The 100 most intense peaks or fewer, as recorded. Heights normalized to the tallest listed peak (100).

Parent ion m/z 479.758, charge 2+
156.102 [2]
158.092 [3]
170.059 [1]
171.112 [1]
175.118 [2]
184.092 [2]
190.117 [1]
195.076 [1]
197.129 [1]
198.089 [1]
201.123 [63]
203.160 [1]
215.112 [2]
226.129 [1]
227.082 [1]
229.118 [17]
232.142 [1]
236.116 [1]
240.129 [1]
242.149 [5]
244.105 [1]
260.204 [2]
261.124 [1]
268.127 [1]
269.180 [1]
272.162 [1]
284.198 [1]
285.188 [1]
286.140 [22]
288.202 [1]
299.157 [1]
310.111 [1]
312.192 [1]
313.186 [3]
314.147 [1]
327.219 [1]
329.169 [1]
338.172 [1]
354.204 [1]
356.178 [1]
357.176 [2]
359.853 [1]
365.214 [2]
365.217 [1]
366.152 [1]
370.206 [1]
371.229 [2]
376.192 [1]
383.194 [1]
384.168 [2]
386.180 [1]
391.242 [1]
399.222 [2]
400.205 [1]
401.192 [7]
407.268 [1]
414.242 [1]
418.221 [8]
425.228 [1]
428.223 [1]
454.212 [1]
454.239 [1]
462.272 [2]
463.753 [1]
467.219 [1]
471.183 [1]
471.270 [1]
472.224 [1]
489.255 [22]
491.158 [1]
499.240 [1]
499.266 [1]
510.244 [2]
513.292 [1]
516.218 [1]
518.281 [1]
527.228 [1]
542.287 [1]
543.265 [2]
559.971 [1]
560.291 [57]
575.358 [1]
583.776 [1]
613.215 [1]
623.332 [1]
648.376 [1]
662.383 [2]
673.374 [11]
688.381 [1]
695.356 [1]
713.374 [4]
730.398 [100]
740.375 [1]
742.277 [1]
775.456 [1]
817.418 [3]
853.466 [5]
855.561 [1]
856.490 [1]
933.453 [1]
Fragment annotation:
175.12,y1 +R
232.14,y2 +G
418.22,y3 +W
489.26,y4 +A
560.29,y5 +A
673.37,y6 +L
730.40,y7 +G
229.12,b2 +DI
286.14,b3 +G
399.22,b4 +L
158.09,y1-NH3
215.11,y2-NH3
400.21,y3-H2O
401.19,y3-NH3
472.22,y4-NH3
543.27,y5-NH3
713.37,y7-NH3
268.13,b3-H2O
201.12,a2
371.23,a4
171.11,int IG
242.15,int GLA
244.11,int WG
284.20,int IGL
313.19,int GLAA
386.18,int AAWG
Interpretation: DIGLAAWGR
Posterior probability: 99%
Runners-up: n/a
Modifications: none
Monoisotopic mass: 957.5032 Da
Share of listed intensity explained: 82%
Backbone bonds with an ion: 7 of 8
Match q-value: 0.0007
Protein's organism: Rattus norvegicus
Cleavage: one end was not made by the enzyme
Order not shown by the fragments: D1-I2

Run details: Organism: Rattus norvegicus. Protein cleavage by trypsin. The instrument was impact II.